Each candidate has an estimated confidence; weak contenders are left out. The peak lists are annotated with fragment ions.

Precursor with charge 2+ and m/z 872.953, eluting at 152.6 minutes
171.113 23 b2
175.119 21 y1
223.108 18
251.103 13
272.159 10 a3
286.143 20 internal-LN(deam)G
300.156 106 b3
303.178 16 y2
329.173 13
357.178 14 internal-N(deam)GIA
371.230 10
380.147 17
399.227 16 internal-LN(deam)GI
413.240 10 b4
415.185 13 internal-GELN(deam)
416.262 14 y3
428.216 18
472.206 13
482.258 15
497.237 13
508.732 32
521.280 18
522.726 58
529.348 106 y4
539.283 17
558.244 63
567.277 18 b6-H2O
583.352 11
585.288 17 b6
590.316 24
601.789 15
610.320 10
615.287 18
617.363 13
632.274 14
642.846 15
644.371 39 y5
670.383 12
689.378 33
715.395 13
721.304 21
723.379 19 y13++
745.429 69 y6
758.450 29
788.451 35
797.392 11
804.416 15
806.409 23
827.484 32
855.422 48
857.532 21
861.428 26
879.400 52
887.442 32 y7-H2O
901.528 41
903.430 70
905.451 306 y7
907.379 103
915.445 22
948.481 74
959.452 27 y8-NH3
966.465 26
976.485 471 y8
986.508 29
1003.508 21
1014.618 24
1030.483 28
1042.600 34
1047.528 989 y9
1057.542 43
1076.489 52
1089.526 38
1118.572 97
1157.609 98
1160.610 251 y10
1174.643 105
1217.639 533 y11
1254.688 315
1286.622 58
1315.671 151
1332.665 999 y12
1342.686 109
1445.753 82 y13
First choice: IGELN(deam)GIAAC(cam)TDLLQR [almost certain]
Molecular formula: C73H125N21O26S
Matched intensity: 64%
Bonds covered: 14 of 15
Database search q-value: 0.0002
Measured neutral mass: 1743.891 Da
Order not shown by the fragments: I1-G2

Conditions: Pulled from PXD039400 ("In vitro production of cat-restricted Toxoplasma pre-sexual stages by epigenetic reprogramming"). Species in the dataset: Homo sapiens and Toxoplasma gondii RH. Recorded for this sample: strain: RH AP2XII-1 mAID / AP2XI-2 mAID; material: infected human foreskin fibroblast cells; genotype: AP2XII-1 and AP2XI-2 conditional double knockdown (auxin-inducible degron); treatment: indole-3-acetic acid (AP2 depletion); time: 48 h; medium: DMEM with 10% fetal bovine serum. Digestion was done with trypsin. Instrument of acquisition: Q Exactive HF.